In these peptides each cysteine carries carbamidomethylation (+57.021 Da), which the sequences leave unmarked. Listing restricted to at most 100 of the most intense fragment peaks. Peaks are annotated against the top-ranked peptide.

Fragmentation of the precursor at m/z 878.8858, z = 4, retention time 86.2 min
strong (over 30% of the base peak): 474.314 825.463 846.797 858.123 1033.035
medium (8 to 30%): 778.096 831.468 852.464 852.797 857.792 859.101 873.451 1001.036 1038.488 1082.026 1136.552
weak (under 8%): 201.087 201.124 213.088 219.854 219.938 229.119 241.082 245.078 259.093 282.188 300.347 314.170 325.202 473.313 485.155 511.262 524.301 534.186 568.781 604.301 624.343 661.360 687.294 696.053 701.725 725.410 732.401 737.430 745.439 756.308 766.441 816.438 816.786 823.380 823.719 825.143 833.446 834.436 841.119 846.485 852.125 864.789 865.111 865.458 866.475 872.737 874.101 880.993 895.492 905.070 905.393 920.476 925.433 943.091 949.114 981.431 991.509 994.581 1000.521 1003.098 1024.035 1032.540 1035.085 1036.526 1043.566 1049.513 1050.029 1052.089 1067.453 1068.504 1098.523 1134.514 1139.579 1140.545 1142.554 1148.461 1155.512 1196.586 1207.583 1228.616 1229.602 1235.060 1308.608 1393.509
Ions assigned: 314.170 (b3), 325.202 (y3), 524.301 (y5), 568.781 (y11^2), 604.301 (y12^2), 661.360 (y6), 687.294 (b6), 732.401 (y7), 833.446 (y8), 905.070 (y25^3), 920.476 (y9), 925.433 (y18^2), 981.431 (y19-NH3^2), 1038.488 (y20^2), 1049.513 (y10), 1098.523 (y21-NH3^2), 1136.552 (y11), 1142.554 (y22^2), 1207.583 (y12)
Possible sequences:
- LAEEEDLFDS[+79.9663]AHPEEGDLDLASESTAHAQSSK[+4.0251]	0.90
Modifications: phosphorylation on S10 and a SILAC label on K32 | Calculated monoisotopic mass: 3511.5090 Da | Backbone bonds with an ion: 15 of 31 | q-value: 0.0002 | Observed mass: 3511.514 Da | Stretches of unproven order: L1-E3, E4-D6, F8-S10, A11-H12, P13-E14, E15-L20, A28-Q29, S30-K32

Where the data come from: Sampled organism(s): Homo sapiens. The sample: strain: Jurkat (CD22BBz CAR clone) co-incubated with NALM6; material: cells; time: 15 min co-incubation; extract: phosphopeptides (TiO2 and Fe-NTA enrichment); fraction: high pH fraction 11. Protease: trypsin. Recorded with HCD fragmentation (instrument: Q Exactive HF-X).